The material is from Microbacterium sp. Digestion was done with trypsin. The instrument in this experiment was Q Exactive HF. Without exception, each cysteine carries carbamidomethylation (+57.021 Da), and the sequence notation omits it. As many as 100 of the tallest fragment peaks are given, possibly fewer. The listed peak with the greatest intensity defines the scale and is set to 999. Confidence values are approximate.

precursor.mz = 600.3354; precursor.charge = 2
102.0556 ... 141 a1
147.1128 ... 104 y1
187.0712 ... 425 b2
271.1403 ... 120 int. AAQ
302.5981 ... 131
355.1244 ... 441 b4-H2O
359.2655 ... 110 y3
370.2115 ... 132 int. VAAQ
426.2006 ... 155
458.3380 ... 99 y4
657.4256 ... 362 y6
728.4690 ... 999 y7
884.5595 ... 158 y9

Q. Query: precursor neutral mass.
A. 1198.656 Da, i.e. (m/z − 1.00728) × 2.

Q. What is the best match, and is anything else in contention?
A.
1. EGEGVAAQVLVK 99%

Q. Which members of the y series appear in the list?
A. y1, y3, y4, y6, y7 and y9.

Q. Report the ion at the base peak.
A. m/z 728.4690, ion y7, the last 7 residues (AAQVLVK), charge 1+.

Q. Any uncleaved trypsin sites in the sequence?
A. None were missed.

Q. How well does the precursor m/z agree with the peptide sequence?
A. Since the calculated m/z is 600.3352, the error works out to +0.4 ppm.